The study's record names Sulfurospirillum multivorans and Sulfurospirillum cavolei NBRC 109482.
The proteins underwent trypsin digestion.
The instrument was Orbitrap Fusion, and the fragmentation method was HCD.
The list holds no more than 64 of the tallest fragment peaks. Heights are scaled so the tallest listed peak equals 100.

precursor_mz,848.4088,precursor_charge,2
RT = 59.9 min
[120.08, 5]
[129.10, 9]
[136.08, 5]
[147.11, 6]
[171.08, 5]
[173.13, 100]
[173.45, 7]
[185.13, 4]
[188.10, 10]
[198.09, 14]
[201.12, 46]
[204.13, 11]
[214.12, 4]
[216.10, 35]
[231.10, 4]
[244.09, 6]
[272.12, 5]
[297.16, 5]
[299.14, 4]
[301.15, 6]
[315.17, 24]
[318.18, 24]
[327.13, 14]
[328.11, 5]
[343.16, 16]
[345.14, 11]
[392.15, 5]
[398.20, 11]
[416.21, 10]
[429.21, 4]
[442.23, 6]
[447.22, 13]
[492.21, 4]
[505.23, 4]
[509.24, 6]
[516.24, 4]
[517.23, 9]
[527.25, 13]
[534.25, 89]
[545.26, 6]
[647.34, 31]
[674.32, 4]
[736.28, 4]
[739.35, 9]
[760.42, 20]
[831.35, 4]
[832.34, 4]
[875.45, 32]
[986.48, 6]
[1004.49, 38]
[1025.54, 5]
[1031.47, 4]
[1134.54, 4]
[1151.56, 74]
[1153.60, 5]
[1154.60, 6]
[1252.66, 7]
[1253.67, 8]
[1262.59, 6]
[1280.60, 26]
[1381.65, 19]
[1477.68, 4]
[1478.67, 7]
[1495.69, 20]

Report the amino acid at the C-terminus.
The residue is lysine (K).

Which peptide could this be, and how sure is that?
{"TVNTEFEDLISENGK": 0.99}

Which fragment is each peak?
y1	147.11
y2	204.13
y3	318.18
y4	447.22
y5	534.25
y6	647.34
y7	760.42
y8	875.45
y9	1004.49
y10	1151.56
y11	1280.60
y12	1381.65
y13	1495.69
b2	201.12
b3	315.17
b4	416.21
b5	545.26
y1-H2O	129.10
y3-NH3	301.15
y4-H2O	429.21
y5-H2O	516.24
y5-NH3	517.23
y9-H2O	986.48
y10-NH3	1134.54
y11-H2O	1262.59
y13-H2O	1477.68
y13-NH3	1478.67
y13-H2O^2	739.35
b3-H2O	297.16
b4-H2O	398.20
b5-H2O	527.25
b6-H2O	674.32
b9-H2O	1031.47
a2	173.13
internal NT-CO	188.10
internal NT-H2O	198.09
internal VN	214.12
internal NT	216.10
internal TE	231.10
internal EN	244.09
internal NTE-H2O	327.13
internal NTE	345.14
internal FED	392.15
internal NTEF	492.21
internal FEDL	505.23
imm(F)	120.08